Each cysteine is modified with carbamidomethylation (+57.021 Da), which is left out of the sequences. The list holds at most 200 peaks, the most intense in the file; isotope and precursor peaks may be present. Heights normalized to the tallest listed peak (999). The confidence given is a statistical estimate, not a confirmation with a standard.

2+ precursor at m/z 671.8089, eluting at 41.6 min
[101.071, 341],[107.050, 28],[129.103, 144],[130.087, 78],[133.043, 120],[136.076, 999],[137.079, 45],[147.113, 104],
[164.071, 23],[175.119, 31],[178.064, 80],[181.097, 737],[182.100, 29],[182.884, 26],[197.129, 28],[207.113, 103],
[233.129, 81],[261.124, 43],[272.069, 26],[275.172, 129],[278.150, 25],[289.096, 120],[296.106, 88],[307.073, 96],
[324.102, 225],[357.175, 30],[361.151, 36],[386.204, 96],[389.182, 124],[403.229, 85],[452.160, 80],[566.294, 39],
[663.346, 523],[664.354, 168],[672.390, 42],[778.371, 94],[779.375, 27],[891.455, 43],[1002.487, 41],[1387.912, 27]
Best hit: YCQLDPYQGAK (0.99)
Elemental formula: C59H87N15O19S
Monoisotopic mass: 1341.6023 Da
Precursor mass error: +0.7 ppm
Share of listed intensity explained: 74%
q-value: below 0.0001
Neutral mass: 1341.603 Da
Order taken from the database: Y1-C2, G9-A10
Matched peaks:
* 101.071 = imm Q
* 129.103 = y(1)-H2O+
* 130.087 = y(1)-NH3+
* 133.043 = imm C(cam)
* 136.076 = imm Y
* 137.079 = imm Y isotope
* 147.113 = y(1)+
* 233.129 = PY-CO internal
* 261.124 = PY internal
* 275.172 = y(3)+
* 289.096 = CQ internal
* 296.106 = a(2)+
* 324.102 = b(2)+
* 357.175 = QLD internal
* 386.204 = y(4)-NH3+
* 389.182 = PYQ internal
* 403.229 = y(4)+
* 452.160 = b(3)+
* 566.294 = y(5)+
* 663.346 = y(6)+
* 664.354 = y(6)+ isotope
* 778.371 = y(7)+
* 779.375 = y(7)+ isotope
* 891.455 = y(8)+
* 1002.487 = y(9)-NH3+

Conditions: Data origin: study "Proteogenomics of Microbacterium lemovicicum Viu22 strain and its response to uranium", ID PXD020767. Organism(s): Microbacterium sp. LEw-1055. Conditions of this sample: strain: Viu22. The proteins were cleaved with trypsin. Note that the instrument was Q Exactive HF.